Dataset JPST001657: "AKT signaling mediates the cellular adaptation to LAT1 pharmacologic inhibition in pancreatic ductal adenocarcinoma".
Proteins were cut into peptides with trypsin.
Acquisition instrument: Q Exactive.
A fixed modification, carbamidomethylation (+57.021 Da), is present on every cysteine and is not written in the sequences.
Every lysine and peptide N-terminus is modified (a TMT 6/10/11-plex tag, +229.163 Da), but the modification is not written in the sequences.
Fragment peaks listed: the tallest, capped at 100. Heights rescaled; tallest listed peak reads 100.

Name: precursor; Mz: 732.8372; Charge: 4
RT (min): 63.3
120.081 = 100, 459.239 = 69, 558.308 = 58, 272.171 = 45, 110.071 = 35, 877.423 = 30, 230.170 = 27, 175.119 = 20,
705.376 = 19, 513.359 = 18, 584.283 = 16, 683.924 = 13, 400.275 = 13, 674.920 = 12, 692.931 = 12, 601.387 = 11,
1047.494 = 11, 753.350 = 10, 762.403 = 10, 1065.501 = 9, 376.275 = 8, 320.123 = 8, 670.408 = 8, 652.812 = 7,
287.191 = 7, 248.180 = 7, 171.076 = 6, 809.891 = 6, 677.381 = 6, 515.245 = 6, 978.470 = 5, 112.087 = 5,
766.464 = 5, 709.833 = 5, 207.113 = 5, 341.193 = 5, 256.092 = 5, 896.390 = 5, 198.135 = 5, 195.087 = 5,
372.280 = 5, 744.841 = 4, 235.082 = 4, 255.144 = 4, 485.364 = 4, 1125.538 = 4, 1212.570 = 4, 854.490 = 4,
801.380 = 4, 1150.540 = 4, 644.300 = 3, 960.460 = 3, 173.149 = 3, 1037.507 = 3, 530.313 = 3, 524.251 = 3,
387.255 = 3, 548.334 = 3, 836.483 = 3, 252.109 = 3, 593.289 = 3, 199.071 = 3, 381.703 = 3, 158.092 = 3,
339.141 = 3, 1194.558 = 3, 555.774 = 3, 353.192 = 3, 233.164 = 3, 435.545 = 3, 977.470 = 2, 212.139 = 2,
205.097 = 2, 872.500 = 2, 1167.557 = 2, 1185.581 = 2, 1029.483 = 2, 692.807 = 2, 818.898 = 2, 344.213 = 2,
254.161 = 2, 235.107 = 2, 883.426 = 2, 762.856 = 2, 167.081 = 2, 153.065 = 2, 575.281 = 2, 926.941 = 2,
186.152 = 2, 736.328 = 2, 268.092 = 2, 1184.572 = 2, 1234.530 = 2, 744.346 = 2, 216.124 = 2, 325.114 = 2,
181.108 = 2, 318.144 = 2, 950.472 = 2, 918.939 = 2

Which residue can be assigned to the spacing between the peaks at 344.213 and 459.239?
Measured gap 115.026 versus residue mass 115.027: a match to aspartate (D).

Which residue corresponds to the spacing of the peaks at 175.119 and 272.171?
That is a gap of 97.052, so it matches proline (P) (residue mass 97.053).

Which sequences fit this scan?
GGDVFGDTSFLSNHGGSSGSTHRS[+79.9663]PR - 0.95

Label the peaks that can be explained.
[(110.07, "immonium H"), (112.09, "immonium R-NH3"), (120.08, "immonium F"), (158.09, "y1-NH3"), (175.12, "y1"), (195.09, "internal HG"), (205.10, "internal FG"), (207.11, "internal SF-CO"), (230.17, "whole tag"), (235.11, "internal SF"), (252.11, "internal NH"), (254.16, "y2-H2O"), (255.14, "y2-NH3"), (272.17, "y2"), (287.19, "b1"), (320.12, "internal FGD"), (339.14, "internal SNH"), (341.19, "y3-H3PO4"), (344.21, "b2"), (459.24, "b3"), (530.31, "a4"), (555.77, "y11-H3PO4++"), (558.31, "b4"), (584.28, "y12-H3PO4++"), (652.81, "y13-H3PO4++"), (677.38, "a5"), (705.38, "b5"), (709.83, "y14-H3PO4++"), (753.35, "y15-H3PO4++"), (762.40, "b6"), (809.89, "y16-H3PO4++"), (877.42, "b7"), (883.43, "y17-H3PO4++"), (926.94, "y18-H3PO4++"), (950.47, "a8"), (960.46, "b8-H2O"), (977.47, "y19-H3PO4++"), (978.47, "b8"), (1037.51, "a9"), (1047.49, "b9-H2O"), (1065.50, "b9"), (1167.56, "y12-H3PO4"), (1184.57, "a10"), (1185.58, "a10 isotope"), (1194.56, "b10-H2O"), (1212.57, "b10")]

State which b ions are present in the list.
b1, b2, b3, b4, b5, b6, b7, b8, b9 and b10.

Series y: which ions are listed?
y1 and y2.

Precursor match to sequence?
The calculated m/z is 732.8360, so the error is +1.6 ppm.

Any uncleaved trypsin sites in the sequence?
Yes, 1; the enzyme did not cut after R23.